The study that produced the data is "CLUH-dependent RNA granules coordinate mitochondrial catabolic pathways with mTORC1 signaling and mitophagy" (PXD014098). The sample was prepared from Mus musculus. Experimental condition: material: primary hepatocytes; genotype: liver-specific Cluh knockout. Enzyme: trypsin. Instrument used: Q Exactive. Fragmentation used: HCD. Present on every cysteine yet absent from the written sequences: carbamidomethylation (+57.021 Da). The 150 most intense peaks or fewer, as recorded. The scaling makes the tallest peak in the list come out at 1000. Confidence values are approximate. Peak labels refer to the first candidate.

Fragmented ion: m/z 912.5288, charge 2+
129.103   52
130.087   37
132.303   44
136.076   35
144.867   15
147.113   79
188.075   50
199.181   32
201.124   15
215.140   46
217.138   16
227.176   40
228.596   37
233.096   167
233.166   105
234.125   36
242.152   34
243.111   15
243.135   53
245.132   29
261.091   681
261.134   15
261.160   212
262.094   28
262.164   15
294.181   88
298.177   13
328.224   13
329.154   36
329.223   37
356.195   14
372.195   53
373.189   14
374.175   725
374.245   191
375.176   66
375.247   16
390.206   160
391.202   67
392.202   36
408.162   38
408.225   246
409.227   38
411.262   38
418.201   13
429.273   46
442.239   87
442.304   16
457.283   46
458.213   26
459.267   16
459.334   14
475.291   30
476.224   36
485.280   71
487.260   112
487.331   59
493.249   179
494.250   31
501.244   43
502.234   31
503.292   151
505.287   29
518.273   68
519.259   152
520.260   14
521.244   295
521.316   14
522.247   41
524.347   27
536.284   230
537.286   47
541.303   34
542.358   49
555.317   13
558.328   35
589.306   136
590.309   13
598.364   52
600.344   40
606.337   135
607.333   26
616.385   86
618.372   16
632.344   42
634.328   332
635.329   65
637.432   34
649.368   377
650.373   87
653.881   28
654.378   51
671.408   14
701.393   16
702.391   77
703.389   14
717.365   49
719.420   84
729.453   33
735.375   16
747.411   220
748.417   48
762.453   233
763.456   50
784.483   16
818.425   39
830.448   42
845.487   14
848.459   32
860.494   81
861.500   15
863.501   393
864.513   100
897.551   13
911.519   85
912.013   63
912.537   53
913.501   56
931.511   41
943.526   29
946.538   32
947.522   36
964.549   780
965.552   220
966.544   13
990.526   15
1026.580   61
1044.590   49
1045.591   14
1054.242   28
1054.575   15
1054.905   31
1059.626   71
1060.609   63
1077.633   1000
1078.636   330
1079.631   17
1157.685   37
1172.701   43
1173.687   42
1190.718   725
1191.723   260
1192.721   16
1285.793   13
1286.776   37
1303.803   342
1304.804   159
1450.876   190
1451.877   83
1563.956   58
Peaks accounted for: 147.113 is y1+ +K, 294.181 is y2+ +F, 408.225 is y3+ +N, 536.284 is y4+ +Q, 649.368 is y5+ +L, 762.453 is y6+ +I, 863.501 is y7+ +T, 964.549 is y8+ +T, 1077.633 is y9+ +L, 1190.718 is y10+ +I, 1303.803 is y11+ +L, 1450.876 is y12+ +F, 1563.956 is y13+ +L, 261.091 is b2+ +ME, 374.175 is b3+ +L, 521.244 is b4+ +F, 634.328 is b5+ +L, 747.411 is b6+ +I, 860.494 is b7+ +L, 129.103 is y1-H2O+, 130.087 is y1-NH3+, 391.202 is y3-NH3+, 518.273 is y4-H2O+, 519.259 is y4-NH3+, 632.344 is y5-NH3+, 845.487 is y7-H2O+, 946.538 is y8-H2O+, 947.522 is y8-NH3+, 1059.626 is y9-H2O+, 1060.609 is y9-NH3+, 1172.701 is y10-H2O+, 1173.687 is y10-NH3+, 1285.793 is y11-H2O+, 1286.776 is y11-NH3+, 943.526 is b8-H2O+, 1044.590 is b9-H2O+, 233.096 is a2+, 493.249 is a4+, 606.337 is a5+, 719.420 is a6+, 199.181 is internal LI-CO, 215.140 is internal LT, 227.176 is internal LI, 233.166 is internal LF-CO, 242.152 is internal LQ, 243.111 is internal QN, 243.135 is internal EL, 261.160 is internal LF, 328.224 is internal ILT, 356.195 is internal LQN, 372.195 is internal ELF-H2O, 374.245 is internal LFL, 390.206 is internal ELF, 429.273 is internal ILTT, 487.331 is internal LFLI, 262.094 is b2+ iso1, 262.164 is internal LF iso1, 375.176 is b3+ iso1, 375.247 is internal LFL iso1, 392.202 is y3-NH3+ iso1, 409.227 is y3+ iso1, 494.250 is a4+ iso1, 520.260 is y4-NH3+ iso1, 522.247 is b4+ iso1, 537.286 is y4+ iso1, 635.329 is b5+ iso1, 650.373 is y5+ iso1, 748.417 is b6+ iso1, 763.456 is y6+ iso1, 861.500 is b7+ iso1, 864.513 is y7+ iso1, 965.552 is y8+ iso1, 1045.591 is b9-H2O+ iso1, 1078.636 is y9+ iso1, 1079.631 is y9+ iso2, 1191.723 is y10+ iso1, 1192.721 is y10+ iso2, 1304.804 is y11+ iso1, 1451.877 is y12+ iso1
Peptide call: MELFLILTTILQNFK 0.90
Mods: none; Elemental formula: C87H142N18O22S; Explained intensity: 81%; Cleavages seen: 13 of 14; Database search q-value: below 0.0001; Precursor neutral mass: 1823.043 Da; Order not fixed by the main ion series: M1-E2